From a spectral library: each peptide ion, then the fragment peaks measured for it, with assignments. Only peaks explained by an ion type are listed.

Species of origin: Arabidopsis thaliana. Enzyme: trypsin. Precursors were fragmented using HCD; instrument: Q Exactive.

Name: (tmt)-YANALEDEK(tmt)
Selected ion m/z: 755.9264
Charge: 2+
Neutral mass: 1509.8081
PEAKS
m/z 230.17 intensité 100 <intact tag> / m/z 365.25 intensité 8 <a1>
m/z 376.28 intensité 35 <y1> / m/z 393.24 intensité 11 <b1>
m/z 464.28 intensité 6 <b2> / m/z 505.32 intensité 18 <y2>
m/z 578.32 intensité 7 <b3> / m/z 620.36 intensité 11 <y3>
m/z 649.36 intensité 8 <b4> / m/z 749.41 intensité 11 <y4>
m/z 762.46 intensité 6 <b5> / m/z 891.51 intensité 8 <b6>
m/z 1006.53 intensité 12 <b7> / m/z 1047.57 intensité 6 <y7>
m/z 1135.56 intensité 6 <b8>
END
Match confidence: 0.99